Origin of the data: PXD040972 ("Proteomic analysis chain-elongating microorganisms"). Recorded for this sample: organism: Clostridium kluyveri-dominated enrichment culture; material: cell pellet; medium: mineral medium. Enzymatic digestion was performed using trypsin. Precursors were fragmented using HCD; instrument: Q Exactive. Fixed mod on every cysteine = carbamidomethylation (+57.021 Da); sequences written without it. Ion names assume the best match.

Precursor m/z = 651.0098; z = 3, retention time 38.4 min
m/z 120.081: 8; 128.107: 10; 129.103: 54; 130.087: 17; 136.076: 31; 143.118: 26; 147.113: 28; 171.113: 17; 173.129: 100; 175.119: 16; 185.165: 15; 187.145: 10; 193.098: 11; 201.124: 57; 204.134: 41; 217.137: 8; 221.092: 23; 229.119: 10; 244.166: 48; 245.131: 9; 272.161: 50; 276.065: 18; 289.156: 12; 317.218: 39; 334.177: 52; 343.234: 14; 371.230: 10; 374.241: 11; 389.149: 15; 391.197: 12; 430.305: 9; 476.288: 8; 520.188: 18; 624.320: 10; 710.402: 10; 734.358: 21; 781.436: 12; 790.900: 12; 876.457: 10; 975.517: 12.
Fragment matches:
m/z 147.11: y1
m/z 374.24: y3
m/z 710.40: y6
m/z 781.44: y7
m/z 975.52: y9
m/z 624.32: y12^2
m/z 734.36: y14^2
m/z 790.90: y15^2
m/z 201.12: b2
m/z 272.16: b3
m/z 371.23: b4
m/z 129.10: y1-H2O
m/z 130.09: y1-NH3
m/z 173.13: a2
m/z 244.17: a3
m/z 343.23: a4
m/z 143.12: int VA-CO
m/z 171.11: int VA
m/z 193.10: int GY-CO
m/z 221.09: int GY
m/z 334.18: int LGY
m/z 391.20: int LGYG
m/z 136.08: imm. Y
Interpretation: TVAVLGYGSQGHAHAQNLK [almost certain, 99%]
Formula: C85H135N27O26; Calculated monoisotopic mass: 1950.0072 Da; Mass error: +0.2 ppm; Neutral mass: 1950.008 Da; Order not fixed by the main ion series: T1-V2, G6-Y7, G8-Q10, G11-H12, H14-Q16, N17-L18